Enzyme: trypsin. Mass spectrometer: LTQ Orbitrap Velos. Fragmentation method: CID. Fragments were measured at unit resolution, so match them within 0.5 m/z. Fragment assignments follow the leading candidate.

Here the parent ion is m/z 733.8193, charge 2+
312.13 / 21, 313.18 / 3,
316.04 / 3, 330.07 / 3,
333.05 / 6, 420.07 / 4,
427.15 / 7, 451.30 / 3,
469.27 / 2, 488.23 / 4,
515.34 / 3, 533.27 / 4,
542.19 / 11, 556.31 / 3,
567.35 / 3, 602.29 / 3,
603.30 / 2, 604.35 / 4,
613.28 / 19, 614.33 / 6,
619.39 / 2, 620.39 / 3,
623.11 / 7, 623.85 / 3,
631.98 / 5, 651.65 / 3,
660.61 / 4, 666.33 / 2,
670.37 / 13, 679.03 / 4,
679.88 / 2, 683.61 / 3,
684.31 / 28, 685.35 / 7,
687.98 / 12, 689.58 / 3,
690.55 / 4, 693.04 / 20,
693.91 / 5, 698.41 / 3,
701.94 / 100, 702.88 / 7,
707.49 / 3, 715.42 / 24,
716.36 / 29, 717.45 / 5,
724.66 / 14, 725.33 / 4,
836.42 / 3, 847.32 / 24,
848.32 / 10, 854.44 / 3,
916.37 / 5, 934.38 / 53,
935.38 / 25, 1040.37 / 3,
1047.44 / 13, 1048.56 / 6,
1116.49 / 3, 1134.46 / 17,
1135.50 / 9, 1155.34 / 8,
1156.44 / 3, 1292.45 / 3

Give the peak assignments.
312.13 -> y(2); 427.15 -> y(3); 542.19 -> y(4); 613.28 -> y(5); 684.31 -> y(6); 847.32 -> y(7); 934.38 -> y(8); 1047.44 -> y(9); 1134.46 -> y(10); 333.05 -> b(3); 420.07 -> b(4); 533.27 -> b(5); 854.44 -> b(8); 1040.37 -> b(10); 1155.34 -> b(11); 1292.45 -> b(12); 666.33 -> y(6)-H2O; 916.37 -> y(8)-H2O; 1116.49 -> y(10)-H2O; 316.04 -> b(3)-NH3; 602.29 -> b(6)-H2O; 724.66 -> p-H2O^2+; 614.33 -> y(5) M+1; 685.35 -> y(6) M+1; 848.32 -> y(7) M+1; 935.38 -> y(8) M+1; 1048.56 -> y(9) M+1; 1135.50 -> y(10) M+1; 1156.44 -> b(11) M+1

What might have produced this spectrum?
1. M(+15.99)GQSLSYAADDHR - 99%

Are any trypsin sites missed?
Missed cleavages: none.

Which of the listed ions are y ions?
y2, y3, y4, y5, y6, y7, y8, y9 and y10.

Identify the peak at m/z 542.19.
The annotation at m/z 542.19 is y(4), which stands for the last 4 residues (DDHR), charge 1+.

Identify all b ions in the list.
b3, b4, b5, b8, b10, b11 and b12.